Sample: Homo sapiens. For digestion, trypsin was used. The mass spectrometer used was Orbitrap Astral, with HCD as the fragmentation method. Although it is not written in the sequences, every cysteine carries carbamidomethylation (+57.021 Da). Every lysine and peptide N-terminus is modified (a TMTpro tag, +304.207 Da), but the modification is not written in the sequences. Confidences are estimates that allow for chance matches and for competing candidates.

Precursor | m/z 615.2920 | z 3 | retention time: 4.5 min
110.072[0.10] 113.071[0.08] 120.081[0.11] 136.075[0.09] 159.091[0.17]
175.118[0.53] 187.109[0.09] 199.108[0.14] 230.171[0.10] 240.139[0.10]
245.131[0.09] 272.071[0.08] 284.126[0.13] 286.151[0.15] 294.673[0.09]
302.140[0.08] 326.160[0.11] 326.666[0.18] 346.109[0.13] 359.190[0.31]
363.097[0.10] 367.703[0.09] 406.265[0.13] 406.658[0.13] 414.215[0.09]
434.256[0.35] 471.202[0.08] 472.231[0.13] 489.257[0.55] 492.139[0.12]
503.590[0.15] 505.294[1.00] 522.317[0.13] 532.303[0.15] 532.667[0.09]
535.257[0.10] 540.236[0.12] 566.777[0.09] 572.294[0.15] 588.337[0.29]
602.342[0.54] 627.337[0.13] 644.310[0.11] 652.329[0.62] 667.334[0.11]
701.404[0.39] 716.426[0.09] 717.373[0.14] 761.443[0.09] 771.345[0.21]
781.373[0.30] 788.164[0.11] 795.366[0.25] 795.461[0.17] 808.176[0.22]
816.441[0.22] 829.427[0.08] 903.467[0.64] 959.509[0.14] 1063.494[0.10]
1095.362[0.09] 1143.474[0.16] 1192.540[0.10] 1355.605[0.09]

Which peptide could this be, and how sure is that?
  EAM[+15.9949]ECSDVIWQR, 99%

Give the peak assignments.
[(175.118, "y1"), (489.257, "y3"), (245.131, "y3^2+"), (602.342, "y4"), (701.404, "y5"), (816.441, "y6"), (903.467, "y7"), (1063.494, "y8"), (1192.540, "y9"), (434.256, "b1"), (505.294, "b2"), (652.329, "b3"), (781.373, "b4"), (1143.474, "b7"), (1355.605, "b9"), (286.151, "y2-NH3"), (472.231, "y3-NH3"), (717.373, "b4-CH4SO"), (406.265, "a1"), (363.097, "int. CSD"), (492.139, "int. ECSD"), (159.091, "W immonium")]

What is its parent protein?
LanC-like protein 2 (LANCL2, Q9NS86), residues 346 to 357.